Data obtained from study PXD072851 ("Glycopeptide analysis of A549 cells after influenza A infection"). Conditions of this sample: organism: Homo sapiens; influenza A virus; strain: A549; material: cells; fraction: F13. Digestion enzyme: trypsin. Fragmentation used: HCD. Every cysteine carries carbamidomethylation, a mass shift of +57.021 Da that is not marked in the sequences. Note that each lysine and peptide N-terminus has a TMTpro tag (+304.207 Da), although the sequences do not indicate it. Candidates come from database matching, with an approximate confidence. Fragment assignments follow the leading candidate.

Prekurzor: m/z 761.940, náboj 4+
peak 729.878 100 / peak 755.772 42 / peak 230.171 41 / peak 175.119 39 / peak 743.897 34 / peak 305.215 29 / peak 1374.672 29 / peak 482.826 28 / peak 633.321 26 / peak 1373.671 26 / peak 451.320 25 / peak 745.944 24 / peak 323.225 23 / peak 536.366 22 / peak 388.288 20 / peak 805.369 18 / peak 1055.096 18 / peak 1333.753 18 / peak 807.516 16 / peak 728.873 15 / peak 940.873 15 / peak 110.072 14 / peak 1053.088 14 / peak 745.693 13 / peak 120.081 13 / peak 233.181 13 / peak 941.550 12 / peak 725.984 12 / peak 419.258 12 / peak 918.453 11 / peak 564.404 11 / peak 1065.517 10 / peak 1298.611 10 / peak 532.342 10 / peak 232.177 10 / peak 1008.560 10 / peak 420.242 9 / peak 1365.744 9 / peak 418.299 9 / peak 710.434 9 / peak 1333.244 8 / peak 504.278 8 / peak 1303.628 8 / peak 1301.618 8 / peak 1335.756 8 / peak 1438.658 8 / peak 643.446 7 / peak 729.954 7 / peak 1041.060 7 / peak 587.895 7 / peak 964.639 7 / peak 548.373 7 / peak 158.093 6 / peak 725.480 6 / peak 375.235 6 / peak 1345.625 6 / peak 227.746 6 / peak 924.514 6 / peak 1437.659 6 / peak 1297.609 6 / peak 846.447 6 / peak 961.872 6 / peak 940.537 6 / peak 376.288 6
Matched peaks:
| m/z | ion |
|---|---|
| 175.119 | y1 |
| 375.235 | y3 |
| 504.278 | y4 |
| 633.321 | y5 |
| 805.369 | y7 |
| 918.453 | y8 |
| 1065.517 | y9 |
| 1438.658 | y12 |
| 419.258 | b1 |
| 532.342 | b2 |
| 964.639 | b3 |
| 482.826 | b3 2+ |
| 587.895 | b5 2+ |
| 536.366 | b6 3+ |
| 1335.756 | b15 2+ |
| 924.514 | b16 3+ |
| 158.093 | y1-NH3 |
| 643.446 | internal-LKP |
| 120.081 | immonium F |
| 305.215 | whole tag |
Putative peptide: NLKPIKPM[+15.9949]Q[+0.9840]FLGDEETVR
Confidence: uncertain, 60%
Lower-ranked matches: NLKPIKPM[+15.9949]QFLGDEETVR picked at isotope +1, outside chance, 35%
From protein: Phosphoglycerate mutase 1 (PGAM1, P18669) | Precursor neutral mass: 3043.731 Da